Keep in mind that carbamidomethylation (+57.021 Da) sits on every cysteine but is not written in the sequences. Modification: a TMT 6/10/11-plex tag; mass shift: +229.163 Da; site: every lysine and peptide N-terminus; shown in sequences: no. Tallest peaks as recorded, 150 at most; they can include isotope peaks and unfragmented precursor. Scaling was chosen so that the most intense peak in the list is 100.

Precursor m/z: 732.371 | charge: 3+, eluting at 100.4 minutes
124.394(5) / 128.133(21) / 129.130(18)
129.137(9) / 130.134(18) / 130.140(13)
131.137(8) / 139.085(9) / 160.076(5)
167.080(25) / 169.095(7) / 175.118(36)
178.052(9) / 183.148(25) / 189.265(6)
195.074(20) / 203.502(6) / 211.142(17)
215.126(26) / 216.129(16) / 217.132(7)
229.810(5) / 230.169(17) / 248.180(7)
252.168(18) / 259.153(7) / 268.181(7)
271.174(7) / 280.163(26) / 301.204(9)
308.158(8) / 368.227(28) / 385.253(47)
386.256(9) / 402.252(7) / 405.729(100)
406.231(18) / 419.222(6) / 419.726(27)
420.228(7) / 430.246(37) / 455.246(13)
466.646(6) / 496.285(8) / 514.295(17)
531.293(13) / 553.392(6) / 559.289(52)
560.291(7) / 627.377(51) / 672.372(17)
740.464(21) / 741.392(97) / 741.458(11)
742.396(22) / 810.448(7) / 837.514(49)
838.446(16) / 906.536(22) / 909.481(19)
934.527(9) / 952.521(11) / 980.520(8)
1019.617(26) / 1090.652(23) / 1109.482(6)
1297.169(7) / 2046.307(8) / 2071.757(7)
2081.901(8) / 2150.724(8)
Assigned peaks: y1 +R 175.12, y3 +PI 385.25, y4 +E 514.30, y5 +L 627.38, y6 +L 740.46, y7 +P 837.51, b1 +A 301.20, b2 +E 430.25, b3 +E 559.29, b4 +L 672.37, y2-17 271.17, y3-17 368.23, y4-18 496.29, y8-98 906.54, y9-98 1019.62, y10-98 1090.65, b5-98 741.39, b6-98 838.45, b7-98 909.48, b8-98 980.52, a2 402.25, a3 531.29, PA internal 169.10, PL-28 internal 183.15, PL internal 211.14, intact tag 230.17, tag reporter 128.13, tag reporter 129.13, tag reporter 129.14, tag reporter 130.13, tag reporter 130.14, tag reporter 131.14, y3 13C 386.26, b3 13C 560.29, b5-98 13C 742.40
Peptide: AEELS(ph)PAALS(ph)PLLEPIR (0.99)
PTMs: phosphorylation on S5 and phosphorylation on S10
Calculated monoisotopic mass: 2194.0891 Da
Bond coverage: 10 of 16
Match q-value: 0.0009
Measured neutral mass: 2194.091 Da
Residues the ladder does not order: S5-S10, P15-I16

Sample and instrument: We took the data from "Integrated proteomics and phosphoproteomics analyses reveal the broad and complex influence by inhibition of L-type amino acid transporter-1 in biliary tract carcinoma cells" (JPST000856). Taxon: Homo sapiens. Recorded for this sample: strain: KKU-213; material: biliary tract cancer cells; extract: IMAC phosphopeptide enrichment. Protease: trypsin. Instrument used: Q Exactive.